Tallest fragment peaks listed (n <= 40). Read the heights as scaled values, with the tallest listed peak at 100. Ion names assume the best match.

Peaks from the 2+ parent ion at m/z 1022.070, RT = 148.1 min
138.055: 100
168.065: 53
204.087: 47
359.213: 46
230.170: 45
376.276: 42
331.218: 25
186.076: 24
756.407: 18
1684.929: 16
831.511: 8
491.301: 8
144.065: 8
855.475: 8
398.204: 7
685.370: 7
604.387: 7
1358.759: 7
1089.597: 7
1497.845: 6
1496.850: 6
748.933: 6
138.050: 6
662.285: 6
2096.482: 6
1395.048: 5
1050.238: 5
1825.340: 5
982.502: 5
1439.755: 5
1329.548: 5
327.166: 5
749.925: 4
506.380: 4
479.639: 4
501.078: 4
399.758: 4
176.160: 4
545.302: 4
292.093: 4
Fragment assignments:
y1 +K(+229.16) 376.276
y2 +D 491.301
y3 +L 604.387
y5 +QV 831.511
y7 +EE 1089.597
y7++ 545.302
y10 +AVV 1358.759
y13 +PTQ 1684.929
b1 +(+229.16)-E 359.213
b4 +PTQ 685.370
b5 +A 756.407
b6 +V 855.475
b11 1439.755
a1 331.218
int PTQ 327.166
int PTQA 398.204
tag ion 230.170
ID: (+229.16)-EPTQAVVEEQVLDK(+229.16), 99%
Formula: C84[13C]8H153N19[15N]2O30; Matched intensity: 45%; Cleavages seen: 9 of 13; Source protein: Band 4.1-like protein 2 (EPB41L2, O43491); Protein positions: 101-114; Taxon: Homo sapiens; Measured neutral mass: 2042.125 Da

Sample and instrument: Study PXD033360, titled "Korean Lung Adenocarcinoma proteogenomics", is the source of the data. Sample organism: Homo sapiens. Sample conditions: material: lung tissue; clinical group: never-smoker lung adenocarcinoma without EGFR or ALK alteration; extract: tryptic peptides, high-pH reversed-phase fraction, global proteome; fraction: 14. The digesting enzyme was trypsin. Instrument: Q Exactive (fragmentation by HCD).